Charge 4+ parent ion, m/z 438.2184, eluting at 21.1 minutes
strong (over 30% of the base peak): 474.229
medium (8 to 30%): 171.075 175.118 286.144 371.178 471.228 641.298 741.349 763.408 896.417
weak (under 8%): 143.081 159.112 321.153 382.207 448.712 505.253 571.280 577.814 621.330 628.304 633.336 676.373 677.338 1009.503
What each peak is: int. P[Oxidation]G-CO = 143.081 | int. P[Oxidation]G = 171.075 | y1 = 175.118 | y5++ = 286.144 | b7++ = 321.153 | y7++ = 371.178 | b10++ = 448.712 | b5 = 471.228 | y4 = 474.229 | b11++ = 505.253 | y5 = 571.280 | y6 = 628.304 | b7 = 641.298 | y7 = 741.349 | b10 = 896.417 | b11 = 1009.503
Candidate: GARGEP[Oxidation]GPTGLP[Oxidation]GPP[Oxidation]GER (prob. 40%) / something else (prob. 60%)
Observed mass: 1748.844 Da

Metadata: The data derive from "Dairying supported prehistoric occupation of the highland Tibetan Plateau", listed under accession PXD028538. organism=Homo sapiens. The sample: extract: SP3 protein extraction, tryptic peptides. The proteins underwent trypsin digestion. Spectra were acquired on Q Exactive.